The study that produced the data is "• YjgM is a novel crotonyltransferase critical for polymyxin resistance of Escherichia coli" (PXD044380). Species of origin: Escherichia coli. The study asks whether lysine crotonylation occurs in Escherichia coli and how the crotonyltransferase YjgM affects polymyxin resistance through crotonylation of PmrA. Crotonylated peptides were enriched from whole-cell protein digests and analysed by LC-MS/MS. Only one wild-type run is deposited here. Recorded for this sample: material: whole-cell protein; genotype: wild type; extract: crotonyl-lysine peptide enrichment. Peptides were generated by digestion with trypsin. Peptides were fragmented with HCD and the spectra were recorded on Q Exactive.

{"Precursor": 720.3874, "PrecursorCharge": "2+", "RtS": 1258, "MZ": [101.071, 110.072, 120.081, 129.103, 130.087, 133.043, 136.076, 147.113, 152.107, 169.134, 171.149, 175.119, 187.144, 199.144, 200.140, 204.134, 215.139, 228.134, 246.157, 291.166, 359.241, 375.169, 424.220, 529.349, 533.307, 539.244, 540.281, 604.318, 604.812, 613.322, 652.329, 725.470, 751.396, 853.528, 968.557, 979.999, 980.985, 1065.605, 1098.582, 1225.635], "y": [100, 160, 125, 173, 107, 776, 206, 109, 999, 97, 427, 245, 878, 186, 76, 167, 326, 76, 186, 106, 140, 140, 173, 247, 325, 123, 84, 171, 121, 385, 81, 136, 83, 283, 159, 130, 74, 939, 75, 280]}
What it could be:
  TIC(cam)PDQK(cr)GLIAR, near certain
Mods: carbamidomethylation on C3 and crotonylation on K7 | Calculated mass: 1438.7602 Da | Explained intensity: 60% | Bond coverage: 9 of 11 | From protein: Formyltetrahydrofolate deformylase (purU, P37051) | Measured neutral mass: 1438.760 Da | Residues the ladder does not order: T1-I2, G8-L9
Assigned peaks: y9 (1065.605), a2 (187.144), imm C(cam) (133.043), y10++ (613.322), b2 (215.139), y9++ (533.307), y7 (853.528), y10 (1225.635), y5 (529.349), y1 (175.119), y2 (246.157), y10-H2O++ (604.318), y8 (968.557), y3 (359.241), b3 (375.169), y6 (725.470), y10-NH3++ (604.812), imm Q (101.071)